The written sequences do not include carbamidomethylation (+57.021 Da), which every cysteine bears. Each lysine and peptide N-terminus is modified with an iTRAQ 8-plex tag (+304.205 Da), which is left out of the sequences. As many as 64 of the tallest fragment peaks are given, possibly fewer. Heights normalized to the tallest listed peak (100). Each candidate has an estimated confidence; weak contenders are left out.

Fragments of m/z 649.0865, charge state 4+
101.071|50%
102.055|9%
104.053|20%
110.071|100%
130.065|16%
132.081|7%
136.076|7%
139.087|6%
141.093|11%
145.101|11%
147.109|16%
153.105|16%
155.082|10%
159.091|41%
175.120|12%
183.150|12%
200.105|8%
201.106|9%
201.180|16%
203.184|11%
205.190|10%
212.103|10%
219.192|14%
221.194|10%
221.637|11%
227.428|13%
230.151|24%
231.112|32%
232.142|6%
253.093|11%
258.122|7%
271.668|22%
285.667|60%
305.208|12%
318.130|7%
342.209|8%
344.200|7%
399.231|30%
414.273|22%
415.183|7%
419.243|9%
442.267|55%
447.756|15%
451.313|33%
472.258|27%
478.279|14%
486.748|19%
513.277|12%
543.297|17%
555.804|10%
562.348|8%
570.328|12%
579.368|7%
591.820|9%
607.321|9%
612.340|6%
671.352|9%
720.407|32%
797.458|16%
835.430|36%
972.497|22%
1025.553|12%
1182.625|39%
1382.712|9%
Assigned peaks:
imm(Q) 101.07
imm(E) 102.06
imm(M) 104.05
imm(H) 110.07
int(GP) 155.08
imm(W) 159.09
y1 175.12
int(GGP) 212.10
b1²⁺ 221.64
y2 232.14
int(HD) 253.09
int(WA) 258.12
b2²⁺ 285.67
b3²⁺ 342.21
b5²⁺ 399.23
a1 414.27
b1 442.27
b6²⁺ 447.76
y4 478.28
y8²⁺ 486.75
b7²⁺ 513.28
y9²⁺ 543.30
b2 570.33
y10²⁺ 591.82
y5 607.32
y6 720.41
b5 797.46
y7 835.43
y8 972.50
b7 1025.55
y10 1182.63
y12 1382.71
Leading candidate: HQLGGPMWAEPLHDLEFVGR, probability 99%
Elemental formula: C111[13C]7H177N32[15N]O31S
Cleavages seen: 16 of 19
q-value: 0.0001
Neutral mass: 2592.317 Da

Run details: Species of origin: Capra hircus. Sample details: strain: Anhui white goat; material: ovary; itraq mix: prepubertal and pubertal ovaries. Peptides were produced with trypsin as the protease. Recorded on Q Exactive HF.